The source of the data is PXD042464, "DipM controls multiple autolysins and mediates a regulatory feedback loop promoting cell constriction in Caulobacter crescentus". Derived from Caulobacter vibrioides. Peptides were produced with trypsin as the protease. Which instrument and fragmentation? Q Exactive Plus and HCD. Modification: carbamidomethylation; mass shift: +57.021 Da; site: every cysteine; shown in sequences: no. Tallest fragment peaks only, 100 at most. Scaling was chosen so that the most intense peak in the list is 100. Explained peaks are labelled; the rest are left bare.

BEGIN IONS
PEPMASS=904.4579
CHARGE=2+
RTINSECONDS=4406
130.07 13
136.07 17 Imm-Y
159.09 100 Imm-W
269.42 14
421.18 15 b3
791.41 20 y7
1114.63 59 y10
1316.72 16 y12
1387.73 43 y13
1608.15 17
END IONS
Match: YAWADSPIINLFGANR (highly likely, 90%)
Modifications: none
Molecular formula: C84H122N22O23
Theoretical neutral mass: 1806.9053 Da
Bonds covered: 4 of 15
Organism: Caulobacter vibrioides
Neutral mass: 1806.901 Da